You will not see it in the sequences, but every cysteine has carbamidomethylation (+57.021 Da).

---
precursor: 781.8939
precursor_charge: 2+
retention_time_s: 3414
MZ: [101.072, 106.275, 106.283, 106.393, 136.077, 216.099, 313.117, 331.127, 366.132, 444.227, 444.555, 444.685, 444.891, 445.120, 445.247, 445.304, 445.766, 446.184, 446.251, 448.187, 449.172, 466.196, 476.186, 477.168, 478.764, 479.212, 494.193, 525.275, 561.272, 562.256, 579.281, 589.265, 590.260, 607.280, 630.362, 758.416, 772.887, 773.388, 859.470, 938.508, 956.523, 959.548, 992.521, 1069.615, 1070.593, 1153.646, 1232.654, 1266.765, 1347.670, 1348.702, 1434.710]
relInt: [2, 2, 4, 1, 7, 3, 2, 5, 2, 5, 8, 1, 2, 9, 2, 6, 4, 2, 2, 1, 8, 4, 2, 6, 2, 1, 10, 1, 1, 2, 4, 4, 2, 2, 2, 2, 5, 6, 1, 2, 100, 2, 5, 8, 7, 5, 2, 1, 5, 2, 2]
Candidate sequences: {"QSDYIPTQQDVLR": "confident, 99%"}
Modifications: none; Formula: C67H107N19O24; Calculated mass: 1561.7736 Da; Precursor mass error: -0.2 ppm; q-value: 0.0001; Species: Homo sapiens; Neutral mass: 1561.773 Da; Termini: one end was not made by the enzyme
Annotated peaks:
101.072: a1
136.077: imm(Y)
216.099: b2
313.117: b3-H2O
331.127: b3
366.132: internal SDY
466.196: a4
476.186: b4-H2O
477.168: b4-NH3
478.764: y8(2+)
494.193: b4
579.281: a5
589.265: b5-H2O
607.280: b5
630.362: y5
758.416: y6
772.887: p-H2O(2+)
773.388: p-NH3(2+)
859.470: y7
938.508: y8-H2O
956.523: y8
1069.615: y9
1232.654: y10

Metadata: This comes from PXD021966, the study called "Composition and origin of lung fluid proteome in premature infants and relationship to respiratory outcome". Sample organism: Homo sapiens. Sample conditions: material: tracheal aspirate; clinical group: intubated premature infant with lung injury. Protein digestion was performed with trypsin. How were the spectra acquired? On Q Exactive, using HCD.